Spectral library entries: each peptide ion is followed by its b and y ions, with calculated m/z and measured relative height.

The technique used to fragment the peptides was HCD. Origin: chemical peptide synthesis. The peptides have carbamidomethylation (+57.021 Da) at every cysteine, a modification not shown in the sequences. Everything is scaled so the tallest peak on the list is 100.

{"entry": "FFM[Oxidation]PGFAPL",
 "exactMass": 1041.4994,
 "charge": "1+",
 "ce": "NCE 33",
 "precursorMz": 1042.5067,
 "peaks": [[229.155,75,"y2"],[295.144,36,"b2"],[300.192,18,"y3"],[442.180,83,"b3"],[447.260,1,"y4"],[539.232,3,"b4"],[596.254,24,"b5"],[601.334,100,"y6"],[743.322,19,"b6"],[748.370,4,"y7"],[814.359,26,"b7"]]}

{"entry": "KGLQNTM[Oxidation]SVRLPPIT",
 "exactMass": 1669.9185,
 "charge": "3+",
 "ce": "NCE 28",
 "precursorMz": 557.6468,
 "peaks": [[120.066,42,"y1"],[233.150,1,"y2"],[299.208,1,"b3"],[321.682,1,"b6²⁺"],[330.202,1,"y3"],[395.200,1,"b7²⁺"],[427.255,4,"y4"],[541.309,1,"b5"],[566.301,22,"b10²⁺"],[622.837,100,"y11²⁺"],[622.843,100,"b11²⁺"],[642.357,1,"b6"],[671.369,18,"b12²⁺"],[696.440,1,"y6"],[719.895,9,"b13²⁺"],[776.437,74,"b14²⁺"],[882.541,1,"y8"],[1131.594,1,"b10"],[1244.667,1,"y11"],[1244.678,1,"b11"]]}

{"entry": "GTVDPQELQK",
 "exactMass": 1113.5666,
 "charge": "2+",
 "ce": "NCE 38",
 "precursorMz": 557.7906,
 "peaks": [[147.113,20,"y1"],[159.076,28,"b2"],[258.145,17,"b3"],[275.171,13,"y2"],[371.708,28,"y6²⁺"],[373.172,5,"b4"],[388.255,20,"y3"],[429.222,1,"y7²⁺"],[517.298,24,"y4"],[598.283,1,"b6"],[645.357,13,"y5"],[742.409,100,"y6"],[840.410,2,"b8"],[857.436,21,"y7"],[956.505,3,"y8"]]}

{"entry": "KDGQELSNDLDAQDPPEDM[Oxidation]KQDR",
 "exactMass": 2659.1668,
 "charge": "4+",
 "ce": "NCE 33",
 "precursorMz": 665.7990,
 "peaks": [[175.119,5,"y1"],[244.129,1,"b2"],[279.630,1,"b5²⁺"],[290.146,1,"y2"],[301.151,1,"b3"],[336.172,1,"b6²⁺"],[347.171,2,"y5²⁺"],[377.841,2,"y9³⁺"],[379.688,1,"b7²⁺"],[404.685,1,"y6²⁺"],[418.204,2,"y3"],[429.209,2,"b4"],[436.709,1,"b8²⁺"],[458.870,1,"y11³⁺"],[469.206,1,"y7²⁺"],[482.549,1,"y12³⁺"],[494.223,6,"b9²⁺"],[517.732,12,"y8²⁺"],[546.299,1,"y4"],[550.765,1,"b10²⁺"],[558.252,10,"b5"],[566.259,100,"y9²⁺"],[608.278,1,"b11²⁺"],[623.772,5,"y10²⁺"],[643.797,1,"b12²⁺"],[671.336,10,"b6"],[687.801,2,"y11²⁺"],[693.335,3,"y5"],[723.320,4,"y12²⁺"],[758.368,4,"b7"],[780.833,5,"y13²⁺"],[808.362,1,"y6"],[837.375,1,"y14²⁺"],[872.411,2,"b8"],[894.889,1,"y15²⁺"],[937.404,1,"y7"],[987.438,15,"b9"],[1034.457,5,"y8"],[1100.522,1,"b10"],[1131.510,6,"y9"],[1215.549,2,"b11"],[1246.537,1,"y10"],[1286.586,1,"b12"]]}

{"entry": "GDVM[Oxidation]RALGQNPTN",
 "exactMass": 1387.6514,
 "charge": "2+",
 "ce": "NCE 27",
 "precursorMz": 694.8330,
 "peaks": [[133.061,4,"y1"],[173.056,1,"b2"],[234.108,9,"y2"],[272.124,2,"b3"],[331.161,100,"y3"],[419.159,2,"b4"],[445.204,24,"y4"],[472.735,3,"b9²⁺"],[529.756,14,"b10²⁺"],[559.275,1,"y10²⁺"],[573.263,2,"y5"],[575.261,4,"b5"],[578.282,9,"b11²⁺"],[608.809,1,"y11²⁺"],[628.806,16,"b12²⁺"],[630.284,10,"y6"],[646.298,11,"b6"],[743.368,4,"y7"],[759.382,36,"b7"],[814.405,1,"y8"],[816.403,6,"b8"],[944.462,31,"b9"],[970.506,2,"y9"],[1058.505,77,"b10"],[1117.542,1,"y10"],[1256.605,2,"b12"]]}

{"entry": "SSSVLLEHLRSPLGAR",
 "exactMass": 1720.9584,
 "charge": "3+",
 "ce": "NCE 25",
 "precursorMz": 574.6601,
 "peaks": [[175.071,9,"b2"],[175.119,1,"y1"],[262.103,5,"b3"],[361.172,4,"b4"],[378.727,2,"y7²⁺"],[435.269,5,"y8²⁺"],[474.256,2,"b5"],[503.799,11,"y9²⁺"],[561.817,2,"b10²⁺"],[568.320,28,"y10²⁺"],[624.862,57,"y11²⁺"],[681.404,100,"y12²⁺"],[730.938,32,"y13²⁺"],[774.454,72,"y14²⁺"],[817.970,5,"y15²⁺"]]}

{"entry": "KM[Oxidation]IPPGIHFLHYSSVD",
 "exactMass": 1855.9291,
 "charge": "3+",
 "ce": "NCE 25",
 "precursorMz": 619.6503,
 "peaks": [[134.045,71,"y1"],[233.113,53,"y2"],[276.138,16,"b2"],[320.145,16,"y3"],[389.222,21,"b3"],[407.177,9,"y4"],[445.749,55,"b8²⁺"],[519.284,23,"b9²⁺"],[552.759,35,"y9²⁺"],[575.826,12,"b10²⁺"],[640.349,16,"b6"],[644.355,80,"b11²⁺"],[707.299,11,"y6"],[725.887,51,"b12²⁺"],[734.865,76,"y13²⁺"],[753.433,39,"b7"],[769.403,62,"b13²⁺"],[791.407,19,"y14²⁺"],[812.919,100,"b14²⁺"],[820.384,9,"y7"],[862.453,46,"b15²⁺"],[864.924,35,"y15²⁺"],[967.452,25,"y8"],[1104.511,10,"y9"]]}

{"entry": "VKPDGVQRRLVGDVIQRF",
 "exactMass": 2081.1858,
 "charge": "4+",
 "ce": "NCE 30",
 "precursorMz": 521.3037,
 "peaks": [[166.086,1,"y1"],[228.171,3,"b2"],[282.169,1,"y4²⁺"],[322.187,1,"y2"],[440.250,1,"b4"],[450.246,1,"y3"],[474.272,1,"b13³⁺"],[507.295,1,"b14³⁺"],[548.322,12,"y14³⁺"],[563.330,1,"y4"],[586.664,1,"y15³⁺"],[601.854,1,"y10²⁺"],[619.015,100,"y16³⁺"],[661.713,4,"y17³⁺"],[662.398,4,"y5"],[710.905,1,"b13²⁺"],[760.439,1,"b14²⁺"],[834.447,1,"y7"],[1046.599,1,"y9"]]}

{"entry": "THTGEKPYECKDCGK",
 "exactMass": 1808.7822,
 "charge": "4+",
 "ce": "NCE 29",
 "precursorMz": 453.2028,
 "peaks": [[147.113,10,"y1"],[204.134,13,"y2"],[239.114,88,"b2"],[340.162,8,"b3"],[364.165,22,"y3"],[384.162,18,"y6²⁺"],[386.164,51,"y9³⁺"],[479.192,30,"y4"],[490.883,16,"y12³⁺"],[522.243,11,"b9²⁺"],[524.566,90,"y13³⁺"],[526.226,25,"b5"],[530.215,38,"y8²⁺"],[555.233,13,"b14³⁺"],[570.252,18,"y14³⁺"],[578.742,100,"y9²⁺"],[607.287,12,"y5"],[735.821,14,"y12²⁺"],[767.317,9,"y6"],[896.360,13,"y7"]]}